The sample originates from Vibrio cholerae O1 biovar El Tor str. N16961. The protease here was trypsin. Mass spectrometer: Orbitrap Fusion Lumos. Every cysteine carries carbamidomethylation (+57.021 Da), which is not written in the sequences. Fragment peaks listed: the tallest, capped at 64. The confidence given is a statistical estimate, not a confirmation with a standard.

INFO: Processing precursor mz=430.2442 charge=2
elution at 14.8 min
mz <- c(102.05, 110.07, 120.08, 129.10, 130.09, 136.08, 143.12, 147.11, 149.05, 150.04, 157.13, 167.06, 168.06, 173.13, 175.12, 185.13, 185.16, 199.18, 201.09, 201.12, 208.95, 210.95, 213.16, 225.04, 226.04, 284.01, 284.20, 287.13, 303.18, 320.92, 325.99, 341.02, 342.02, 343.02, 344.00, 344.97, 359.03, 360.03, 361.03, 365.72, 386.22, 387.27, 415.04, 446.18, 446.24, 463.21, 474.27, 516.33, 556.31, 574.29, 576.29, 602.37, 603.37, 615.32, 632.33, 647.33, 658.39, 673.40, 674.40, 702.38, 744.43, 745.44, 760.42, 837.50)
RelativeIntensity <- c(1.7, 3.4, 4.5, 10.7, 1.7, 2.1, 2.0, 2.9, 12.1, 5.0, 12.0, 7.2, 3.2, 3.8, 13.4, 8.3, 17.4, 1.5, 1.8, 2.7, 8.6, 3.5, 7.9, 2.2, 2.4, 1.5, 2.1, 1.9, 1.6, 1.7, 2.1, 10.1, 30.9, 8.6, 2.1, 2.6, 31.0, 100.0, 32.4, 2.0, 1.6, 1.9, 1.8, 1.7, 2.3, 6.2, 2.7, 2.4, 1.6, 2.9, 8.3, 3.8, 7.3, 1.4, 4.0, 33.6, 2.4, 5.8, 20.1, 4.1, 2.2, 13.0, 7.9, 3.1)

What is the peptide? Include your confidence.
{"VLAICQR": "very strong"}

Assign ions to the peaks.
647.33,y5+
185.16,a2+
175.12,y1+
576.29,y4+
760.42,y6+
213.16,b2+
463.21,y3+
284.20,b3+
446.18,y3-NH3+
303.18,y2+

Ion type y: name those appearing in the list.
y1, y2, y3, y4, y5 and y6.

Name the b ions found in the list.
b2 and b3.